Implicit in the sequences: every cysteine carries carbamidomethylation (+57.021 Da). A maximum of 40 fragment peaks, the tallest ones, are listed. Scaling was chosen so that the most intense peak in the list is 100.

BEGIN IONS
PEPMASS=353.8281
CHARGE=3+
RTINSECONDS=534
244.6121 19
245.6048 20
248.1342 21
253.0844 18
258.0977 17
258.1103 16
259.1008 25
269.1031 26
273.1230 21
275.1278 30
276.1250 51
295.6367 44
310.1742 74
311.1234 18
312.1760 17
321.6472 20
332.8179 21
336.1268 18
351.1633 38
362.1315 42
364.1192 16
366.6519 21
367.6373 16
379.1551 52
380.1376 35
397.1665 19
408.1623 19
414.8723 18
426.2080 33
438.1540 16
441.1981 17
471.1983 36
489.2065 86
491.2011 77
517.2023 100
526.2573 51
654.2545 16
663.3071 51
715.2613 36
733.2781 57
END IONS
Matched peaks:
y2 +YK: 310.17
y4 +TD: 526.26
y5 +H: 663.31
b3 +QMH: 397.17
b3-H2O: 379.16
b3-NH3: 380.14
b4-NH3: 517.20
b4-NH3(2+): 259.10
b6-NH3: 733.28
b6-H2O(2+): 366.65
internal HHTD: 491.20
Best match: QMHHTDYK - good
Elemental formula: C45H66N14O14S
Calculated mass: 1058.4604 Da
Error: +2.0 ppm
Bond coverage: 3 of 7
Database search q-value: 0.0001
Protein: Glucagon receptor (GCGR, P47871)
Position in protein: 337-344
Measured neutral mass: 1058.462 Da
Residues the ladder does not order: Q1-H3, T5-D6, Y7-K8

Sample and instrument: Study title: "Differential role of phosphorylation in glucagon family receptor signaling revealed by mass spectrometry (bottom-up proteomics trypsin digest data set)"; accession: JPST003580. Material from Homo sapiens was analysed. Sample conditions: strain: FreeStyle 293-F; material: cells; treatment: glucagon (1-29); dose: 1 µM; time: 10 min. Protease: trypsin.